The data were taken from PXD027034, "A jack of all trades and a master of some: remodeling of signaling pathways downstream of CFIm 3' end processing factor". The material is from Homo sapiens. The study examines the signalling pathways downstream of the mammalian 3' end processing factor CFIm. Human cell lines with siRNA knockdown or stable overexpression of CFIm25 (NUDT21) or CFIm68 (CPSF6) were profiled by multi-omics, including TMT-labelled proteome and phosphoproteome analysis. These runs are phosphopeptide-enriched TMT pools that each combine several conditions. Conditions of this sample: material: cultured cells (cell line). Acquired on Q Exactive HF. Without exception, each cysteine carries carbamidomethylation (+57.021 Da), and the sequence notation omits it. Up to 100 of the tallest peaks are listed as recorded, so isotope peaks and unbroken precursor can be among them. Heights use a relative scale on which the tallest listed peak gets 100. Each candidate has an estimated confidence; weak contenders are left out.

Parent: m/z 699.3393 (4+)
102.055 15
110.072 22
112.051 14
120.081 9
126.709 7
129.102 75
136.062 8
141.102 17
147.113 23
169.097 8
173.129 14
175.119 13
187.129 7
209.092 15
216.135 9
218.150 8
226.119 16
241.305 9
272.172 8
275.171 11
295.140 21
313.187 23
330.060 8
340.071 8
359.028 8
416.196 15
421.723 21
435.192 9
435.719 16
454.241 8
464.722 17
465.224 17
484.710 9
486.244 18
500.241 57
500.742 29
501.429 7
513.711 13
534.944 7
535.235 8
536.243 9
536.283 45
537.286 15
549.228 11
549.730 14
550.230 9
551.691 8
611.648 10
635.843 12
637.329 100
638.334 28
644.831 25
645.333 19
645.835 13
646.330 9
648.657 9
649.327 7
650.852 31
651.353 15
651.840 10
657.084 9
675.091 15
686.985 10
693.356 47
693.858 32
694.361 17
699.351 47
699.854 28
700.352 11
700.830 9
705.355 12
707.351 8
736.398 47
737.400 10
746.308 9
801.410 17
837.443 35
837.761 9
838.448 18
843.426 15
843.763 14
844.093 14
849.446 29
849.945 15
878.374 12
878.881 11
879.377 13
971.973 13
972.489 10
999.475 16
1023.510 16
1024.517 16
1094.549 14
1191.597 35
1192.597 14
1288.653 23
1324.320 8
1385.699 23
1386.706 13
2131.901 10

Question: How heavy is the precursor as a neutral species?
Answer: In daltons, 2793.328, from (m/z − 1.00728) × 4.

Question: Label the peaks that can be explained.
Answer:
* 147.113 = y1
* 218.150 = y2
* 275.171 = y3
* 536.283 = y6
* 637.329 = y7
* 736.398 = y8
* 837.443 = y9
* 1023.510 = y11
* 1094.549 = y12
* 1191.597 = y13
* 1288.653 = y14
* 644.831 = y14++
* 1385.699 = y15
* 693.356 = y15++
* 849.446 = y18++
* 801.410 = y24+++
* 169.097 = b2
* 226.119 = b3
* 484.710 = b9++
* 549.228 = b10++
* 686.985 = b20+++
* 129.102 = y1-H2O
* 295.140 = b4-H3PO4
* 435.719 = b9-H3PO4++
* 999.475 = b10-H3PO4
* 500.241 = b10-H3PO4++
* 141.102 = a2
* 216.135 = SK internal
* 313.187 = PSK internal
* 102.055 = E immonium
* 110.072 = H immonium
* 120.081 = F immonium
* 500.742 = b10-H3PO4++ 13C
* 537.286 = y6 13C
* 549.730 = b10++ 13C
* 550.230 = b10++ 13C2
* 638.334 = y7 13C
* 645.333 = y14++ 13C
* 645.835 = y14++ 13C2
* 646.330 = y14++ 13C3
* 693.858 = y15++ 13C
* 694.361 = y15++ 13C2
* 737.400 = y8 13C
* 838.448 = y9 13C
* 849.945 = y18++ 13C
* 1024.517 = y11 13C
* 1192.597 = y13 13C
* 1386.706 = y15 13C

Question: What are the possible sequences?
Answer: APGS(ph)PRGQHEPSKPPPAGETVTGGFGAK
Confidence: 0.99

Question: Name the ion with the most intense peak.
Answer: The peak at m/z 637.329 is the ion y7, which here means the last 7 residues (TGGFGAK), charge 1+.

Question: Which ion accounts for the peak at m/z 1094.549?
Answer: What appears at m/z 1094.549 is y12, namely the last 12 residues (AGETVTGGFGAK), charge 1+.